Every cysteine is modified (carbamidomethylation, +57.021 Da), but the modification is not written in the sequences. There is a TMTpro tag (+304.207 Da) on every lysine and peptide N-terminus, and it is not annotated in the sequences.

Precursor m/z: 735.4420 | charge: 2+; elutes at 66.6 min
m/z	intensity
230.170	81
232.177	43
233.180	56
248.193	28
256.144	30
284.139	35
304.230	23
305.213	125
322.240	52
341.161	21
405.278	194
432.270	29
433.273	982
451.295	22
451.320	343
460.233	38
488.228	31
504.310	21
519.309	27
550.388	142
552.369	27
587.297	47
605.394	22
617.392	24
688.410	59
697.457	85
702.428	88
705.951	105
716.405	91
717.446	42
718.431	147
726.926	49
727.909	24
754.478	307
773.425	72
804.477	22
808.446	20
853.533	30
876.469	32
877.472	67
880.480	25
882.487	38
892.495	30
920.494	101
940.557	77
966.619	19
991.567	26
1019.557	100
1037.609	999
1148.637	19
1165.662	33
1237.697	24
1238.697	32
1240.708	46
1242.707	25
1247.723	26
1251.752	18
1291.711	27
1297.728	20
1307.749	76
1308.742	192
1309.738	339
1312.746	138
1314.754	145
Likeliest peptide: QPWGFVK
Certainty: 0.99
Chemical formula: C59[13C]14H110N12[15N]4O15; Mass error: +0.5 ppm; Matched intensity: 63%; Bond coverage: 6 of 6; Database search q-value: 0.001; From protein: Protein Aster-B (Gramd1b, Q80TI0); Species: Mus musculus; Observed mass: 1468.869 Da
Annotation: internal-PW-CO = 256.14, internal-PW = 284.14, intact tag = 305.21, internal-PWG = 341.16, a1 = 405.28, b1 = 433.27, y1 = 451.32, internal-PWGF = 488.23, y6++ = 519.31, y2 = 550.39, internal-PWGFV = 587.30, a3 = 688.41, y3 = 697.46, b3 = 716.41, prec-NH3++ = 726.93, y4 = 754.48, b4 = 773.43, a5 = 892.50, b5 = 920.49, y5 = 940.56, a6 = 991.57, b6 = 1019.56, y6 = 1037.61

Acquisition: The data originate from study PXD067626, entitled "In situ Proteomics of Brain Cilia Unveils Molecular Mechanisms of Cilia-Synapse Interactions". The specimen is from Mus musculus. Digestion protease: trypsin. MS2 fragmentation method: HCD.